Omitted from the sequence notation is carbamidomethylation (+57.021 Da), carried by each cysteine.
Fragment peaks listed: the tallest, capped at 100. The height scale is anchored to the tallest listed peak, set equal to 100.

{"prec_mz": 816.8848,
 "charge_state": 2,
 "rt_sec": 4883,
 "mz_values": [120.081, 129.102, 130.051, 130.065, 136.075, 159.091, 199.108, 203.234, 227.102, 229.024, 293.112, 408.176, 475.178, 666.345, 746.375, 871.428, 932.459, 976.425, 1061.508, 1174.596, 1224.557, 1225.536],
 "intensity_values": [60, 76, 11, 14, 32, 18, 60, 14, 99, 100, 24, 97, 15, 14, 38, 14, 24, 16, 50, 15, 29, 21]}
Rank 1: KGFNEGLWEIDNNP
Confidence: 90%
Chemical formula: C73H105N19O24
Calculated monoisotopic mass: 1631.7580 Da
Matched intensity: 24%
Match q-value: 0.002
Protein match: PC4 and SFRS1-interacting protein (PSIP1, O75475)
Species: Homo sapiens
Observed mass: 1631.755 Da
Order not shown by the fragments: K1-L7, D11-P14
Explained peaks:
120.081,F immonium
159.091,W immonium
746.375,b7
932.459,b8
1061.508,b9
1174.596,b10

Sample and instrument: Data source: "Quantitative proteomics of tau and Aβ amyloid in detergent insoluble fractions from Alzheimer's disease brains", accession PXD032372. Organism: Homo sapiens. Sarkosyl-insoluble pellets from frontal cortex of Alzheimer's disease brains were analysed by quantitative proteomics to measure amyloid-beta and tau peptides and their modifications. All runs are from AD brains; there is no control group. Experimental condition: material: frontal cortex; clinical group: Alzheimer's disease. The protease here was Lys-N. The spectra come from Orbitrap Eclipse, and fragmentation was by HCD.